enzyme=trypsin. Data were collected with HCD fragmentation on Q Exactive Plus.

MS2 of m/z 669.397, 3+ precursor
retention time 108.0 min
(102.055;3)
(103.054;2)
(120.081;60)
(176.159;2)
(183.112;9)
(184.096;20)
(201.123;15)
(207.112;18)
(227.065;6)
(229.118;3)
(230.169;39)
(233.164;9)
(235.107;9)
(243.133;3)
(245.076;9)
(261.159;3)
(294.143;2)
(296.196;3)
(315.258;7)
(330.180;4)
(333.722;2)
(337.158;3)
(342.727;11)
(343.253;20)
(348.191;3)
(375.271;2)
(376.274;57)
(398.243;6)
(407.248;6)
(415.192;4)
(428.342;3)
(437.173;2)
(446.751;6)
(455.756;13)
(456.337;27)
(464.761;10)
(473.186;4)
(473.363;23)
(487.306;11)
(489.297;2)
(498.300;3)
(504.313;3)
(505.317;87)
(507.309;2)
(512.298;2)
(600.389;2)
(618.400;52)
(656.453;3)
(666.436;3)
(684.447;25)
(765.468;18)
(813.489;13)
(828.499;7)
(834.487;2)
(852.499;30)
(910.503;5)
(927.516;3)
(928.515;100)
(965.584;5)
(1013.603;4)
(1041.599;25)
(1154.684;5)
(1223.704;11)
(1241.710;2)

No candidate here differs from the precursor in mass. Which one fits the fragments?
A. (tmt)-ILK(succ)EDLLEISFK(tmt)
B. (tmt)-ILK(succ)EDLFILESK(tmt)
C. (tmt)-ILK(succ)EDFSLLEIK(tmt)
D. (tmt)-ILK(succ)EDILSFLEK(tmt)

D: (tmt)-ILK(succ)EDILSFLEK(tmt). Matched b and y ions: 13 for A, 11 for B, 10 for C and 17 for D.

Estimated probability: 0.90
Peak annotations:
mz,ion
928.515,b5
505.317,y2
120.081,immonium F
376.274,y1
618.400,y3
230.169,cleaved tag
852.499,y5
456.337,b2
1041.599,b6
684.447,b3
343.253,b1
207.112,internal SF-CO
765.468,y4
201.123,internal LS
813.489,b4
455.756,b5-H2O^2+
342.727,b3^2+
1223.704,b8-H2O
487.306,y2-H2O
464.761,b5^2+
245.076,internal ED
235.107,internal SF
233.164,internal FL-CO
183.112,internal LS-H2O
315.258,a1
227.065,internal ED-H2O
398.243,b4-H2O^2+
407.248,b4^2+
965.584,y6
1154.684,b7
910.503,b5-H2O
1013.603,a6
473.186,internal K(succ)ED
330.180,internal LSF-H2O
261.159,internal FL
102.055,immonium E
243.133,internal LE
666.436,b3-H2O
428.342,a2
656.453,a3
348.191,internal LSF
229.118,internal DI
333.722,b3-H2O^2+
834.487,y5-H2O
512.298,b6-H2O^2+
1241.710,b8
600.389,y3-H2O